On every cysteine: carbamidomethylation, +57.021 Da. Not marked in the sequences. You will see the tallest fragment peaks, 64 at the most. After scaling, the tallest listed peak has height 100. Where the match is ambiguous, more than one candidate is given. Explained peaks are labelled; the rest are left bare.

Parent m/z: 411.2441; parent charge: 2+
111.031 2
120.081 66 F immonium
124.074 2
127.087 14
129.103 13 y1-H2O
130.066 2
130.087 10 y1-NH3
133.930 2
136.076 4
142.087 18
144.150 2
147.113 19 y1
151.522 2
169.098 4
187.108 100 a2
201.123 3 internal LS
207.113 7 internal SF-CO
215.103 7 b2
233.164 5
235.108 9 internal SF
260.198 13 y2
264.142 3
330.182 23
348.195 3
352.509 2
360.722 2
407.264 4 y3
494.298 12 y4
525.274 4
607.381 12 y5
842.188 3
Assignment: DVLSFIK 98%
Modifications: none
Formula: C39H64N8O11
Mass error: +5.1 ppm
Measured neutral mass: 820.474 Da
Order not fixed by the main ion series: D1-V2

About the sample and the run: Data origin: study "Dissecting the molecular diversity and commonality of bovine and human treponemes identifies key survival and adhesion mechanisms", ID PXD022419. Conditions of this sample: organism: Treponema sp. T19; material: cell pellet. Proteins were proteolysed with trypsin. Instrument used: Q Exactive.